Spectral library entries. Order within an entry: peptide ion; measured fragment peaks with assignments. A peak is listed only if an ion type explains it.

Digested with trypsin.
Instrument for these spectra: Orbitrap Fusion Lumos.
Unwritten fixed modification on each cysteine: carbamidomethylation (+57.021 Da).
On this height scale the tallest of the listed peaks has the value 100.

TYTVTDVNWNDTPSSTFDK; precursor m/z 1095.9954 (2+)
173.128 (10) int(TV-CO)
201.123 (12) int(TV)
237.123 (46) a2
247.108 (4) b2-H2O
262.140 (9) y2
265.118 (32) b2
316.151 (7) int(VTD)
348.156 (46) b3-H2O
366.166 (21) b3
373.173 (5) int(TPSS)
409.208 (11) y3
417.198 (7) int(TVTD)
447.223 (11) b4-H2O
492.245 (6) y4-H2O
510.257 (13) y4
597.287 (15) y5
635.268 (19) int(PSSTFD)
663.294 (5) b6-H2O
684.319 (7) y6
763.363 (13) y7-H2O
781.373 (100) y7
864.413 (4) y8-H2O
882.421 (32) y8
997.446 (17) y9
1111.488 (29) y10
1297.566 (15) y11
1394.588 (8) y12-NH3
1411.613 (19) y12
1510.689 (7) y13
1625.712 (9) y14
1726.759 (10) y15
Confidence: 99%

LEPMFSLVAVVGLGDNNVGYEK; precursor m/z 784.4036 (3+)
215.139 (41) a2
229.098 (15) int(PM)
243.134 (33) b2
258.144 (14) y2-H2O
376.166 (24) int(PMF)
463.199 (22) int(PMFS)
496.238 (74) y4
576.283 (42) int(PMFSL)
595.307 (20) y5
675.351 (57) int(PMFSLV)
818.398 (25) b7
823.401 (19) y7
917.474 (17) b8
938.414 (26) y8
988.516 (20) b9
995.438 (100) y9
1108.518 (18) y10
1110.527 (12) y21-H2O^2
1165.538 (90) y11
1264.609 (19) y12
Confidence: 99%

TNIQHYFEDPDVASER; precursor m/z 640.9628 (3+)
175.119 (13) y1
185.093 (11) int(DP-CO)
213.087 (16) int(DP)
216.098 (15) b2
301.130 (7) int(HY)
379.209 (6) int(IQH)
391.195 (13) y3
462.232 (47) y4
542.271 (6) int(IQHY)
561.300 (56) y5
594.299 (11) b5
676.326 (43) y6
740.336 (7) b6-NH3
757.362 (14) b6
773.378 (100) y7
888.405 (13) y8
904.424 (8) b7
1017.450 (9) y9
1033.471 (7) b8
1148.498 (20) b9
1164.517 (9) y10
1327.575 (10) y11
Confidence: 99%